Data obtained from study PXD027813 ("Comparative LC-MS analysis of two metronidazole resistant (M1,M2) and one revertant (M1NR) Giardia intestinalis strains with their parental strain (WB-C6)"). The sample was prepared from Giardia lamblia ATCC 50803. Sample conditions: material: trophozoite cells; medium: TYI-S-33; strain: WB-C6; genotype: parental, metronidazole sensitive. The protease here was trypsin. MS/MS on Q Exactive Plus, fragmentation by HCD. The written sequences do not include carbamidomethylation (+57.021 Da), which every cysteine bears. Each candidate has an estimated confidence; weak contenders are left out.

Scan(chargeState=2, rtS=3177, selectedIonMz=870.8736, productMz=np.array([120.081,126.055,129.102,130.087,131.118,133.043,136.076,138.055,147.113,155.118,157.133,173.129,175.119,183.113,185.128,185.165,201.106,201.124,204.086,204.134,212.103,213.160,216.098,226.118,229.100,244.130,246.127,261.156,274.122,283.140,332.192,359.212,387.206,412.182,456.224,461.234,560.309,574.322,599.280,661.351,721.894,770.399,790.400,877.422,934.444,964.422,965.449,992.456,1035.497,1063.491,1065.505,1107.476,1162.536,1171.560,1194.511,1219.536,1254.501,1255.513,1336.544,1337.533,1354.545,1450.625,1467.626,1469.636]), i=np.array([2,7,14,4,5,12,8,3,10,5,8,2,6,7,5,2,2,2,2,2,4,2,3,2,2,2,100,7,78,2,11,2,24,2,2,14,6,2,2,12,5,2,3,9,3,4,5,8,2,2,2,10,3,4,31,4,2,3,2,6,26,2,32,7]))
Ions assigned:
147.113 → y1
261.156 → y2
332.192 → y3
461.234 → y4
574.322 → y5
661.351 → y6
790.400 → y7
877.422 → y8
992.456 → y9
1107.476 → y10
1194.511 → y11
1354.545 → y12
1467.626 → y13
274.122 → b2
387.206 → b3
129.102 → y1-18
130.087 → y1-17
244.130 → y2-17
133.043 → a1
246.127 → a2
359.212 → a3
173.129 → internal SL-28
183.113 → internal SL-18
201.124 → internal SL
Top candidate: CILCSDDSESLEANK
ID confidence: 0.99
Modifications: only the fixed ones
Formula: C68H113N19O30S2
Explained intensity: 75%
From protein: VSP (GL50803_0050259, A0A644F8E1)
Residues: 305-319
Species: Giardia intestinalis
Measured neutral mass: 1739.733 Da